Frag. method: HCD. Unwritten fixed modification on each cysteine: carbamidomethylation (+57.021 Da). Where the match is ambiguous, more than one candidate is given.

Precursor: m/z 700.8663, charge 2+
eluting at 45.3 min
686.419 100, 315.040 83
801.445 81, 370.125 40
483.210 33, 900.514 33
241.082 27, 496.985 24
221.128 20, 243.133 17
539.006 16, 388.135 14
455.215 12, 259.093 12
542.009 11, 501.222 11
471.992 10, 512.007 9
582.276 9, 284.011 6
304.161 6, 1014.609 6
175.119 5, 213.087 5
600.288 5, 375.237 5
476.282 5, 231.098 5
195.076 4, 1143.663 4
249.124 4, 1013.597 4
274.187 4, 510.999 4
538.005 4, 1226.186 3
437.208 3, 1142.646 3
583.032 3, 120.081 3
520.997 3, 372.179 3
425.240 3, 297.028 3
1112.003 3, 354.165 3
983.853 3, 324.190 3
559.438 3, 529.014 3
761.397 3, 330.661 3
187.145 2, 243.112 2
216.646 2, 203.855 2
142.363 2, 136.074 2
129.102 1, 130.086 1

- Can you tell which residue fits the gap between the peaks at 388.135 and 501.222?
  Gap of 113.087 observed, consistent with residue mass 113.084 for leucine or isoleucine (L/I).

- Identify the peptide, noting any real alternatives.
  1) EEELVDPLTTVR 99%

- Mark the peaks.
  175.12 y1
213.09 int. DP
231.10 a2
241.08 b2-H2O
243.13 int. EL
259.09 b2
274.19 y2
354.17 int. EEL-H2O
370.13 b3-H2O
372.18 int. EEL
375.24 y3
388.14 b3
425.24 int. LVDP
476.28 y4
483.21 b4-H2O
501.22 b4
582.28 b5-H2O
600.29 b5
686.42 y6
801.45 y7
900.51 y8
1013.60 y9
1142.65 y10